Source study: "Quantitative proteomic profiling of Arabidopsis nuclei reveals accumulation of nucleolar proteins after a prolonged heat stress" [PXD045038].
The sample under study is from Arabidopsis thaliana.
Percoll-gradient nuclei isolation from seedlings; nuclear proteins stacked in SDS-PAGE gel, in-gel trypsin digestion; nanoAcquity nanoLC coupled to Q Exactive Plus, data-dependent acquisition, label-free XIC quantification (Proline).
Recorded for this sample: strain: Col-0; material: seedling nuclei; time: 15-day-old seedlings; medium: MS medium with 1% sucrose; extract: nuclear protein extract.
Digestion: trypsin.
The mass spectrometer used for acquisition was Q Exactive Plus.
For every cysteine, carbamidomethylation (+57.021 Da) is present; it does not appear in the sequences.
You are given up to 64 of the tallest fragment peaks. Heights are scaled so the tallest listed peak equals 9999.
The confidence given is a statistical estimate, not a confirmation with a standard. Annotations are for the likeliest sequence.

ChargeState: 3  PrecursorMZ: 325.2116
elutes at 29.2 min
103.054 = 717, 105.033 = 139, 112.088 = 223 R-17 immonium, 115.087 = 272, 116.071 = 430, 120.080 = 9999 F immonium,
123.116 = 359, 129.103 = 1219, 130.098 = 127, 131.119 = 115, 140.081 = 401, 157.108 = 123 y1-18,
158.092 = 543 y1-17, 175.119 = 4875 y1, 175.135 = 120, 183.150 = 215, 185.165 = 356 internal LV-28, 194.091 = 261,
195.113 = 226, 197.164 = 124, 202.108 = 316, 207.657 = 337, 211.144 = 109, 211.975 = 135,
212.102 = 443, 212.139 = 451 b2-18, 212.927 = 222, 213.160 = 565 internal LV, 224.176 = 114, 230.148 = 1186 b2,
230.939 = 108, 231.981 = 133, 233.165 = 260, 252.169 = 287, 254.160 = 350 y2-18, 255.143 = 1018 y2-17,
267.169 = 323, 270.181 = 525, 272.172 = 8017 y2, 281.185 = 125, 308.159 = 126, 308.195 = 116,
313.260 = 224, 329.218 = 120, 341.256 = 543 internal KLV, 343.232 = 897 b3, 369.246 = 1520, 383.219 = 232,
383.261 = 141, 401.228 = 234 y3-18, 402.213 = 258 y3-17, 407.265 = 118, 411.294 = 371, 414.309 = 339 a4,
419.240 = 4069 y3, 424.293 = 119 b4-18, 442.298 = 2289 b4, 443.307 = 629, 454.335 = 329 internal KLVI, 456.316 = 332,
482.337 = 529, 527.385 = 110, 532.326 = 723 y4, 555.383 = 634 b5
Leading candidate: TKLVIFPR
Assignment confidence: 98%
Monoisotopic mass: 972.6120 Da
Precursor mass error: +1.0 ppm
Intensity explained: 75%
Cleavages seen: 6 of 7
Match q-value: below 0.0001
Precursor neutral mass: 972.613 Da
Order not shown by the fragments: T1-K2